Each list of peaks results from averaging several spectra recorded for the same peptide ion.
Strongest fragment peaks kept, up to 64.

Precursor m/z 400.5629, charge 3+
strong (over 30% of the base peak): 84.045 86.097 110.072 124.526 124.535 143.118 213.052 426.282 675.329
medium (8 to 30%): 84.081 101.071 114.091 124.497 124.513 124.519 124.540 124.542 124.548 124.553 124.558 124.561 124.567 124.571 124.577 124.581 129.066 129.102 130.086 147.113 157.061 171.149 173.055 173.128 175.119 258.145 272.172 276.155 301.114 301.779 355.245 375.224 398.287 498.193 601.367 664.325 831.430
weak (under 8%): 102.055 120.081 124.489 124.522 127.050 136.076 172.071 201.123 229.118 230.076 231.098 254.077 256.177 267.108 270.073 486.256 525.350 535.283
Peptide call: RVVAVGDQVEK [secure, 99%]
Modified residues: none
Chemical formula: C51H90N16O17
Monoisotopic mass: 1198.6670 Da
Share of listed intensity explained: 34%
Protein: Aldehyde reductase YahK (yahK, P75691)
Location: 67-77
Species: Escherichia coli
Peak annotations: imm. E-H2O 84.045, imm. K-NH3 84.081, imm. Q 101.071, imm. E 102.055, b2-NH3^2 120.081, y1-H2O 129.102, y1-NH3 130.086, y1 147.113, b2 256.177, y2-H2O 258.145, y2 276.155, int GDQ 301.114, b3 355.245, y3 375.224, a4 398.287, b4 426.282, y4-NH3 486.256, b5 525.350, y6 675.329

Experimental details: The sample analysed here came from Escherichia coli. Dissociation method: HCD.